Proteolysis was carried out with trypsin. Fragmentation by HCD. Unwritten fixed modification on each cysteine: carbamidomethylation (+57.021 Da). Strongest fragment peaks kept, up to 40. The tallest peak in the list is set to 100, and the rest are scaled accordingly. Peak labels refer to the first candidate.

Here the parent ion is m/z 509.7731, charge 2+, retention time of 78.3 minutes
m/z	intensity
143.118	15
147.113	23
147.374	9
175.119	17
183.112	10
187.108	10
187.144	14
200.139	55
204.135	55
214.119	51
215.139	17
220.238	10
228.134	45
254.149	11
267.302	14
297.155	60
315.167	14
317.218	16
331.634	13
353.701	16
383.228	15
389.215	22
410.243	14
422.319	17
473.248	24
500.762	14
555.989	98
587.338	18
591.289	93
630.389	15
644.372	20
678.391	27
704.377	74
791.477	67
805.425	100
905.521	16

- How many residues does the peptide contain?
  9 amino acid residues.

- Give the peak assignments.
  147.113 y1
204.135 y2
317.218 y3
591.289 y5
704.377 y6
805.425 y7
214.119 b2
315.167 b3
187.108 y2-NH3
297.155 b3-H2O
410.243 b4-H2O
500.762 p-H2O^2+
187.144 int. LT-CO
200.139 int. LN-CO
215.139 int. LT
228.134 int. LN

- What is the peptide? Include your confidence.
  [Carbamyl]-GLTLNCLGK, 99%

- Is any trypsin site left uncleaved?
  None.

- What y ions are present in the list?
  y1, y2, y3, y5, y6 and y7.

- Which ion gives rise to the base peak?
  You are looking at y7 at m/z 805.425, which corresponds to the last 7 residues (TLNCLGK), charge 1+.

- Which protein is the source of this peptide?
  N-alpha-acetyltransferase 15, NatA auxiliary subunit (NAA15, Q9BXJ9), residues 53 to 61; it is shared, with other genes numbering 1.